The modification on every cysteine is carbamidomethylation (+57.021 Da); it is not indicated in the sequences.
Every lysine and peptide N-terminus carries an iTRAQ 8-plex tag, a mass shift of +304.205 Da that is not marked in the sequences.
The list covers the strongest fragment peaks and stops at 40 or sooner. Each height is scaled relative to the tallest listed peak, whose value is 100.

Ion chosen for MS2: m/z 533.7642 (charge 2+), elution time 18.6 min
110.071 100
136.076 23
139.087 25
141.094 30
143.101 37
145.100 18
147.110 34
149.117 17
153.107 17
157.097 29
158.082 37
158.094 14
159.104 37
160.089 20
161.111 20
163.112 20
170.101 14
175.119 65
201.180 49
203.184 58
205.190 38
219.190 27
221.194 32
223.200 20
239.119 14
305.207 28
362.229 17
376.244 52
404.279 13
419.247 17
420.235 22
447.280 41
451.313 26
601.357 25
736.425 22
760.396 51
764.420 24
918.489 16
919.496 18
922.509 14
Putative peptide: AAPGYHM[Oxidation] (0.60); alternatively AAPGYH[Oxidation]M (0.30)
Positional isomers that this scan does not fully resolve.
Precursor neutral mass: 1065.514 Da
Fragment annotation (top candidate):
* 110.071 = Imm-H
* 136.076 = Imm-Y
* 376.244 = b1
* 447.280 = b2
* 601.357 = b4
* 736.425 = a5
* 764.420 = b5

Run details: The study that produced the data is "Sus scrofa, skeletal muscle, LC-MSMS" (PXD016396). The sample originates from Sus scrofa domesticus. Sample details: run type: fraction series; strain: Duroc x Landrace x Large White crossbred; material: longissimus dorsi skeletal muscle; multiplexed diets: control (1.31% lysine), lysine deficiency (0.83% lysine), lysine rescue, pooled reference; fraction: 8. Proteins were cut into peptides with trypsin. For these measurements the instrument was Orbitrap Fusion and fragmentation was done by HCD.